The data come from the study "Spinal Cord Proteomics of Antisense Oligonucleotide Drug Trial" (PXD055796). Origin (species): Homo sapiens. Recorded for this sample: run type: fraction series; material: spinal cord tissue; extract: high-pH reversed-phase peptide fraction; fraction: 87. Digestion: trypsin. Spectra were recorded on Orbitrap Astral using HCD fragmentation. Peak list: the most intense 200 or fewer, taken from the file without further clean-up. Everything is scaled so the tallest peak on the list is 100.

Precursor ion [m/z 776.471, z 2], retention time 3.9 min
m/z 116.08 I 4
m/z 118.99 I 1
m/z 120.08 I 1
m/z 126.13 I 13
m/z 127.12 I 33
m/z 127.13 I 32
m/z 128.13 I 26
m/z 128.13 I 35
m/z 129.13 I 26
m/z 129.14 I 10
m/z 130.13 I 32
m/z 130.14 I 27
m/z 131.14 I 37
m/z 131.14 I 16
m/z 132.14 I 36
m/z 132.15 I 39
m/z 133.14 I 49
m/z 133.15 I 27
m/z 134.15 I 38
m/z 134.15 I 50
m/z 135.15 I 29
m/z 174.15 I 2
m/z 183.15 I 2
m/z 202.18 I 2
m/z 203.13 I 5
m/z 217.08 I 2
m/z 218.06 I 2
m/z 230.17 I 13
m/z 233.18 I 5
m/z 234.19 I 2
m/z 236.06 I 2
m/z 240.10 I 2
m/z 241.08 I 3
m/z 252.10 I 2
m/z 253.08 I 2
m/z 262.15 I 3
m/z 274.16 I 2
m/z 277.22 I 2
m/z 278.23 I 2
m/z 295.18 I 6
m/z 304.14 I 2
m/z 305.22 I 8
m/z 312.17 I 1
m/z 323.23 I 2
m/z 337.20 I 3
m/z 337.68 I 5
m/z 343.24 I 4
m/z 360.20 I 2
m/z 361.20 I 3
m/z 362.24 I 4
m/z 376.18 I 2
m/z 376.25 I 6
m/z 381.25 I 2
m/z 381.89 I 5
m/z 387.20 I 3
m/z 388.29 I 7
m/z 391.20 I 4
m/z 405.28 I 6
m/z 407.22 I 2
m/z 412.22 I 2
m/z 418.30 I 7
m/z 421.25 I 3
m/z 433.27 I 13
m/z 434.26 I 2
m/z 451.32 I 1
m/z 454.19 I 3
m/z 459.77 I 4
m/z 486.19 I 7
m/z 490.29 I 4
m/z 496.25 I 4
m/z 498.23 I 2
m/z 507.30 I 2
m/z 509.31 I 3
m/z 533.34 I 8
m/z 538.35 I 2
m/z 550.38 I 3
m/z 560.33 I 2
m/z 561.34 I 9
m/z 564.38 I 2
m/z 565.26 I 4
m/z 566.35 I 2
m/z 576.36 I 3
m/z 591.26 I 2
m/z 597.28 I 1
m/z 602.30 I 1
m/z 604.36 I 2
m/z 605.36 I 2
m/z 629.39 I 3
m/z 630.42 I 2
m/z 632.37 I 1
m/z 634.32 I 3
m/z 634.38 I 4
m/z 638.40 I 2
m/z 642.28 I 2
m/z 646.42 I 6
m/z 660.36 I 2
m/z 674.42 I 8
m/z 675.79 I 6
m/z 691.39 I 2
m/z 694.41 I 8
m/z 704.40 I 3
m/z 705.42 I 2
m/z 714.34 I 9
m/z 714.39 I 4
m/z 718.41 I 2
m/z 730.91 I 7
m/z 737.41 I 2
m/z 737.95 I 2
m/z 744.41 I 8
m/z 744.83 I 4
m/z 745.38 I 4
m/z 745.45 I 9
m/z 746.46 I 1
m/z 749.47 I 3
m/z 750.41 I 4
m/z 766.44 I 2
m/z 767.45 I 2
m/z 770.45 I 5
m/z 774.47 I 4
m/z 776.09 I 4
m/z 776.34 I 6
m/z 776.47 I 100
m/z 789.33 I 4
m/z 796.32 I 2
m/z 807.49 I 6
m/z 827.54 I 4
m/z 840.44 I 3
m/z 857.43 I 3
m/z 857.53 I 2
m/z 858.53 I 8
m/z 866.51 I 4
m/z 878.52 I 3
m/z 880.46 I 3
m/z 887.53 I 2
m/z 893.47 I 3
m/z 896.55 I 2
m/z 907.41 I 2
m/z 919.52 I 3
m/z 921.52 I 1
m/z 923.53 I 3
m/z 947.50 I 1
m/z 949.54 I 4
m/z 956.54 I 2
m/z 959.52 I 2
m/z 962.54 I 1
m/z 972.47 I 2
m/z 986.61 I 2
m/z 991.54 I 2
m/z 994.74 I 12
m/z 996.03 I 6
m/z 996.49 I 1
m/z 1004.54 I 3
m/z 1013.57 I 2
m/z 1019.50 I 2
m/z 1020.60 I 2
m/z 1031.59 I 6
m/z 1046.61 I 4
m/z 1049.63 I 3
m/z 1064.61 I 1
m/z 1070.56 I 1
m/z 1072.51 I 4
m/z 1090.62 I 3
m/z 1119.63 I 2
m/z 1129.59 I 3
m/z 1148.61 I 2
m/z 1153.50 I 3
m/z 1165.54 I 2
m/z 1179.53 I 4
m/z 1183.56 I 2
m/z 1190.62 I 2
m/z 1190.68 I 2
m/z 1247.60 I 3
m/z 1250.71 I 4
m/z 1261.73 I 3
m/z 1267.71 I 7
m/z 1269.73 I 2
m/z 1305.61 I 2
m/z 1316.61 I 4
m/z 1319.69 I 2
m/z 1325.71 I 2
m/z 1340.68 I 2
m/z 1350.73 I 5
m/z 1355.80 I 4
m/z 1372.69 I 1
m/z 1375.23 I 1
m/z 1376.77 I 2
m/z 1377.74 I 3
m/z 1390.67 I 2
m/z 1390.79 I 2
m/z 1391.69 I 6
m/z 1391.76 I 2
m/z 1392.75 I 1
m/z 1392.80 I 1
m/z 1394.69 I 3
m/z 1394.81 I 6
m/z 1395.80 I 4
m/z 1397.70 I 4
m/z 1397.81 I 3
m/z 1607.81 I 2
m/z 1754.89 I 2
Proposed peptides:
* [TMTpro]-QQIALQDK[TMTpro], probability 95%
Bond coverage: 7 of 7
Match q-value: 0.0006
Neutral mass: 1550.927 Da
Residues the ladder does not order: none
Fragment matches:
| m/z | ion |
|---|---|
| 776.47 | precursor 2+ |
| 134.15 | tag reporter |
| 133.14 | tag reporter |
| 132.15 | tag reporter |
| 134.15 | tag reporter |
| 131.14 | tag reporter |
| 132.14 | tag reporter |
| 128.13 | tag reporter |
| 127.12 | tag reporter |
| 127.13 | tag reporter |
| 130.13 | tag reporter |
| 135.15 | tag reporter |
| 130.14 | tag reporter |
| 133.15 | tag reporter |
| 128.13 | tag reporter |
| 129.13 | tag reporter |
| 131.14 | tag reporter |
| 433.27 | b1 |
| 126.13 | tag reporter |
| 129.14 | tag reporter |
| 745.45 | b4 |
| 561.34 | b2 |
| 858.53 | b5 |
| 305.22 | tag ion |
| 533.34 | a2 |
| 674.42 | b3 |
| 694.41 | y3 |
| 807.49 | y4 |
| 646.42 | a3 |
| 405.28 | a1 |
| 878.52 | y5 |
| 986.61 | b6 |
| 566.35 | y2 |
| 560.33 | y7 2+ |
| 746.46 | b4 iso1 |
| 451.32 | y1 |